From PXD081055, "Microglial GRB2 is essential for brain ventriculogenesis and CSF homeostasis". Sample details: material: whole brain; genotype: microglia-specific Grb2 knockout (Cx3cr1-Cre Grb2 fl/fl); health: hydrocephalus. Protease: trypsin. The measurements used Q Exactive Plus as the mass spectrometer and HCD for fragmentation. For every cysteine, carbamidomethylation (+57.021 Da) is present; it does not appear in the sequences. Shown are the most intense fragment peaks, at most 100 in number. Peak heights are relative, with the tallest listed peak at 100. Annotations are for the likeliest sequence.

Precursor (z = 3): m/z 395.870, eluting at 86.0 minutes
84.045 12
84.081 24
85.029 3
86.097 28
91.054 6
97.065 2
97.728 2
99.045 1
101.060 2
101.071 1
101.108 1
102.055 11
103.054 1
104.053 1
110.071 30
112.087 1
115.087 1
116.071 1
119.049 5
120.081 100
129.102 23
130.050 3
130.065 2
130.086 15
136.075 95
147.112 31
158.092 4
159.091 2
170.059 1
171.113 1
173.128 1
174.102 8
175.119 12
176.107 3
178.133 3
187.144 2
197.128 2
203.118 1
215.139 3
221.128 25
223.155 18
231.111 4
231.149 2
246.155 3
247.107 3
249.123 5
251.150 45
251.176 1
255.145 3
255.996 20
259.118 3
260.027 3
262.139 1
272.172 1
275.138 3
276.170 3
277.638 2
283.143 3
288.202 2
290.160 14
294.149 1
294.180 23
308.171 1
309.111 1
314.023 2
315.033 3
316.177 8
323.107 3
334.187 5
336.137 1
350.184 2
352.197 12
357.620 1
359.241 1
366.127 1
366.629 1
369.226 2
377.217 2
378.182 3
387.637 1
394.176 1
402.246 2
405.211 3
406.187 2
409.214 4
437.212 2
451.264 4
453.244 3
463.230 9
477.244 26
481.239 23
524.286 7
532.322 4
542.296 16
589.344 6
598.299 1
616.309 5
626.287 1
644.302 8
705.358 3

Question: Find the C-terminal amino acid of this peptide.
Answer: K (lysine).

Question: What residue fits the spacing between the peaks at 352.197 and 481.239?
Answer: Between the peaks lies a gap of 129.042, matching glutamate (E), for which the residue mass is 129.043.

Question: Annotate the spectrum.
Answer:
147.112: y1
294.180: y2
542.296: y4
705.358: y5
350.184: y8+++
251.150: b2
352.197: b3
481.239: b4
644.302: b5
129.102: y1-H2O
130.086: y1-NH3
276.170: y2-H2O
377.217: y3-H2O
524.286: y4-H2O
334.187: b3-H2O
463.230: b4-H2O
626.287: b5-H2O
223.155: a2
453.244: a4
616.309: a5
187.144: internal-LT-CO
197.128: internal-LT-H2O
215.139: internal-LT
221.128: internal-FT-CO
231.111: internal-FT-H2O
249.123: internal-FT
84.045: E-H2O immonium
84.081: K-NH3 immonium
86.097: L/I immonium
101.108: K immonium
102.055: E immonium
110.071: H immonium
120.081: F immonium
136.075: Y immonium

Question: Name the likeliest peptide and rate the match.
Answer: HLTEYFTFK
Probability: 99%